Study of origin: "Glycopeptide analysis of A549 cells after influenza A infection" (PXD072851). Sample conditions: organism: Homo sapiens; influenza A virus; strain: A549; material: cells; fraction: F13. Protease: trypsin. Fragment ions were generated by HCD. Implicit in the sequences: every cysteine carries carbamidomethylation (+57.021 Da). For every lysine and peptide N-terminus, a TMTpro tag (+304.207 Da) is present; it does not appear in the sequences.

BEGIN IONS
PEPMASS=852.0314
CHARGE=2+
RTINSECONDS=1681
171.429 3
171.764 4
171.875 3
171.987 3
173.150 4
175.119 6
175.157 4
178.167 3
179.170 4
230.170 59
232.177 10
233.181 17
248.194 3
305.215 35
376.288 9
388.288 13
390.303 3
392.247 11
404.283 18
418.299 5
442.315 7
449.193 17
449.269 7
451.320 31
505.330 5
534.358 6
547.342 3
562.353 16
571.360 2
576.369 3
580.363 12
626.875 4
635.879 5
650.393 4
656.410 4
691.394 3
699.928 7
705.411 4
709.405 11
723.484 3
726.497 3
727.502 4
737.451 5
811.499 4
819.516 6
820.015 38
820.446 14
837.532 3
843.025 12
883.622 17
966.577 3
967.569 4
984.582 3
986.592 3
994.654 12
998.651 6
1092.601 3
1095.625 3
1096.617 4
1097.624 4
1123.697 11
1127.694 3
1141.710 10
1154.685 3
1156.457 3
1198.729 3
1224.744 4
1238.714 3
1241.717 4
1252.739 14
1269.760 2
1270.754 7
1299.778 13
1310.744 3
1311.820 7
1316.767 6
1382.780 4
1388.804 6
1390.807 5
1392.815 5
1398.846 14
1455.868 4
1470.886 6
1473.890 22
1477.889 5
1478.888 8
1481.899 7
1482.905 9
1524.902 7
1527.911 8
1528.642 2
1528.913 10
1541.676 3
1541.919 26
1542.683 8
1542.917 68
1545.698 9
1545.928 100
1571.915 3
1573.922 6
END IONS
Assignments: cleaved tag at 305.215, y1 at 451.320, b3 at 562.353, b6 at 1252.739, b4 at 994.654, precursor-H2O²⁺ at 843.025, y2 at 580.363, y3 at 709.405, b5 at 1123.697, b1 at 392.247, y4 at 1141.710, y6 at 1311.820, b2 at 449.269, a3 at 534.358, y6²⁺ at 656.410, b6²⁺ at 626.875, a6 at 1224.744, y3-H2O at 691.394, y4²⁺ at 571.360
Match: SGIKEEK (prob. 98%)
Modifications: only the fixed ones
Theoretical neutral mass: 1702.0447 Da
Error: +2.1 ppm
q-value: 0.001
Protein: Nuclear speckle splicing regulatory protein 1 (NSRP1, Q9H0G5)
Taxon: Homo sapiens
Neutral mass: 1702.048 Da
Order taken from the database: none